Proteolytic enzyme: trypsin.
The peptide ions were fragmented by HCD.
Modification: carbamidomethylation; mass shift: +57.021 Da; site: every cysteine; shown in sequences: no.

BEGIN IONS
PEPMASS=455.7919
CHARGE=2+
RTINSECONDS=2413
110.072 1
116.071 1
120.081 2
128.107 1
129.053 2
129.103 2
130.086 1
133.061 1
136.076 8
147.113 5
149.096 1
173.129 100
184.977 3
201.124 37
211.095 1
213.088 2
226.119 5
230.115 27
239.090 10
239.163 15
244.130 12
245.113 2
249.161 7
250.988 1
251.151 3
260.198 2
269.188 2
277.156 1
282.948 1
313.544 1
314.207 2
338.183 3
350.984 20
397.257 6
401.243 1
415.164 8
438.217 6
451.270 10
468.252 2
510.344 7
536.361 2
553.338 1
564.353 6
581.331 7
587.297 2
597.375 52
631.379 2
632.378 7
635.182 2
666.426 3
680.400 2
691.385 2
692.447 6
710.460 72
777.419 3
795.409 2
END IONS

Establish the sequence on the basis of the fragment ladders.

Precursor neutral mass is 909.569 Da (m/z 455.7919, charge state 2+).

y series, C-terminal end first, starting from the mass of water plus a proton (19.018):
y1 147.113: +128.095 = K
y2 260.198: +113.085 = L/I
y3 397.257: +137.059 = H
y4 510.344: +113.087 = L/I
y5 597.375: +87.031 = S
y6 710.460: +113.085 = L/I
Remaining mass between the last y ion and MH+: 200.12 = a gap that could be L/I + S, or T + V

b ions read from the N-terminal end; the starting point is a proton (1.007):
b2 201.124: +200.117 = a gap that could be L/I + S, or T + V
b3 314.207: +113.083 = L/I
b4 401.243: +87.036 = S

Putting the steps together: <gap 200.117>LSLHLK. This is not a full sequence. Any L could be I.

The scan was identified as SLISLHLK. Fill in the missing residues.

Gap 200.117 -> SL (200.116)
Calculated mass 909.565 Da; observed 909.569 Da.

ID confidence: 99%
Marked peaks: {"147.113": "y1", "260.198": "y2", "397.257": "y3", "510.344": "y4", "597.375": "y5", "710.460": "y6", "201.124": "b2", "314.207": "b3", "401.243": "b4", "129.103": "y1-H2O", "130.086": "y1-NH3", "692.447": "y6-H2O", "173.129": "a2", "251.151": "internal LH", "338.183": "internal SLH", "451.270": "internal ISLH", "110.072": "Imm-H"}